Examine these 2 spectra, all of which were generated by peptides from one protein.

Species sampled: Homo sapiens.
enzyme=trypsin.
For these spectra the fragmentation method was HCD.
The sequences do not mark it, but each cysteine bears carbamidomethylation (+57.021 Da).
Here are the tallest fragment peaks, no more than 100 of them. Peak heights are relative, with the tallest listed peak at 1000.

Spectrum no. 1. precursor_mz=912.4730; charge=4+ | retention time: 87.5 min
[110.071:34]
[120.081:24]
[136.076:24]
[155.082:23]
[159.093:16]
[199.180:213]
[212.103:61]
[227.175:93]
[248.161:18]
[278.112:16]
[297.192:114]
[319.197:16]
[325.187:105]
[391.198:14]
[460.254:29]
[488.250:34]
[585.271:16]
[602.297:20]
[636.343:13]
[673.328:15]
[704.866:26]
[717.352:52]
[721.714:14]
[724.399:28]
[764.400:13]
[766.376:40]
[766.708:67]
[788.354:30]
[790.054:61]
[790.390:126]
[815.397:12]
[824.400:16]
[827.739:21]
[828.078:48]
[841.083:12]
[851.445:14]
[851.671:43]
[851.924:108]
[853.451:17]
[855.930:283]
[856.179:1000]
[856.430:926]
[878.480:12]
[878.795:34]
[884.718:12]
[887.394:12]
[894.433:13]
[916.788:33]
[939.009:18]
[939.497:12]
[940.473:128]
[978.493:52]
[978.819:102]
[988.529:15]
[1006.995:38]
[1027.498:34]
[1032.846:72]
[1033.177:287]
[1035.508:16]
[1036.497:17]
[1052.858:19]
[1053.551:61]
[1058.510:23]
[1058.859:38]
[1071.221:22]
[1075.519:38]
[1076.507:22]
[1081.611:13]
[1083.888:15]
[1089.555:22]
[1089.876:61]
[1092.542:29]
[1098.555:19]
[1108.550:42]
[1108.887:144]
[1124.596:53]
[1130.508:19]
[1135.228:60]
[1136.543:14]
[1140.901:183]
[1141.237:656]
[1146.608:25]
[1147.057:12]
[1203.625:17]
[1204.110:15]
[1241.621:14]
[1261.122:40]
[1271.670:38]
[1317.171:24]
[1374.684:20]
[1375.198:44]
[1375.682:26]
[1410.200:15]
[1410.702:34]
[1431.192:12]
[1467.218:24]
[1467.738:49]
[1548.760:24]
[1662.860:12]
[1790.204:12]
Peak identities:
  248.16 y2 +TK
  319.20 y3 +A
  724.40 y6 +YNK
  853.45 y7 +E
  940.47 y8 +S
  1053.55 y9 +I
  1124.60 y10 +A
  1271.67 y11 +F
  636.34 y11^2
  704.87 y12^2 +H
  939.01 y16^2
  988.53 y17^2 +V
  764.40 y19^3 +EW
  1203.63 y20^2 +D
  1317.17 y22^2 +LN
  1374.68 y23^2 +D
  916.79 y23^3
  1410.20 y24^2 +A
  1467.22 y25^2 +N
  978.49 y25^3
  1548.76 y26^2 +Y
  1032.85 y26^3
  1089.56 y28^3 +GI
  1108.55 y29^3 +G
  1140.90 y30^3 +P
  855.93 y30^4
  227.18 b2 +II
  1467.74 b14-18
  199.18 a2
  212.10 internal PGG
  325.19 internal IPGG
  391.20 internal IYN
  488.25 internal PGGIY
  602.30 internal PGGIYN
  110.07 imm. H
  120.08 imm. F
  136.08 imm. Y
  159.09 imm. W
  856.18 y30^4 M+1
  856.43 y30^4 M+2
  978.82 y25^3 M+1
  1108.89 y29^3 M+1
  1141.24 y30^3 M+1
  1410.70 y24^2 M+1
Top candidate: IIPGGIYNADLNDEWVQRALHFAISEYNKATK
Reliability: 0.99
Close rivals: nothing close

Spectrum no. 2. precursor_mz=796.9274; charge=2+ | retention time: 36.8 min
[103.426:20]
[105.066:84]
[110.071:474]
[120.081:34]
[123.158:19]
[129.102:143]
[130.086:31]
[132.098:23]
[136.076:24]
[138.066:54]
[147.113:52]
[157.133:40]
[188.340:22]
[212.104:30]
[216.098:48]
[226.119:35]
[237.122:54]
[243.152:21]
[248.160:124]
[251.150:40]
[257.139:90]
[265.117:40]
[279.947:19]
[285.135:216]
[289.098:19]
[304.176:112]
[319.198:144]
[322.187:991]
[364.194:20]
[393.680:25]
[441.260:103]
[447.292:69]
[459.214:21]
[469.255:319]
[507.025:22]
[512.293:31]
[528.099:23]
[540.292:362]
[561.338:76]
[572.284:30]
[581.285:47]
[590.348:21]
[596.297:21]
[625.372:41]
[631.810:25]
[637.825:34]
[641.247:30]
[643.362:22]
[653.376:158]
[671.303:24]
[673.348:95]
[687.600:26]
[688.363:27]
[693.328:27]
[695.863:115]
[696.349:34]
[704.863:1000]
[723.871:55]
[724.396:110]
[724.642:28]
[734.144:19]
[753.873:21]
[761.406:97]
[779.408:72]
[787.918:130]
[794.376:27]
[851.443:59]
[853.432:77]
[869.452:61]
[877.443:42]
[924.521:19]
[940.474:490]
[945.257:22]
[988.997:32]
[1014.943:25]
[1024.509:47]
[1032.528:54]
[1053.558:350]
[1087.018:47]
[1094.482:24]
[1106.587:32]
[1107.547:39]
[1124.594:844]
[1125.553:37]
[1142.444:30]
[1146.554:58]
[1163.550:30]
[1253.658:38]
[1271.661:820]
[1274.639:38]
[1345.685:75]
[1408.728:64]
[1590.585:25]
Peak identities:
  147.11 y1 +K
  248.16 y2 +T
  319.20 y3 +A
  447.29 y4 +K
  561.34 y5 +N
  724.40 y6 +Y
  940.47 y8 +SE
  1053.56 y9 +I
  1124.59 y10 +A
  1271.66 y11 +F
  1408.73 y12 +H
  704.86 y12^2
  761.41 y13^2 +L
  322.19 b3 +ALH
  469.26 b4 +F
  540.29 b5 +A
  653.38 b6 +I
  869.45 b8 +SE
  1146.55 b10 +YN
  637.83 b11^2 +K
  1345.69 b12 +A
  673.35 b12^2
  723.87 b13^2 +T
  129.10 y1-18
  130.09 y1-17
  1106.59 y10-18
  1253.66 y11-18
  695.86 y12-18^2
  696.35 y12-17^2
  304.18 b3-18
  851.44 b8-18
  157.13 a2
  441.26 a4
  787.92 precursor-18^2
  251.15 internal LH
  257.14 internal HF-28
  285.14 internal HF
  110.07 imm. H
  120.08 imm. F
  136.08 imm. Y
Top candidate: ALHFAISEYNKATK
Reliability: 0.99
Close rivals: nothing close

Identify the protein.
Cystatin-SN (CST1, P01037).

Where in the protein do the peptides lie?
IIPGGIYNADLNDEWVQRALHFAISEYNKATK (29-60), ALHFAISEYNKATK (47-60).

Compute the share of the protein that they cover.
32 of 141 residues, which is 23%.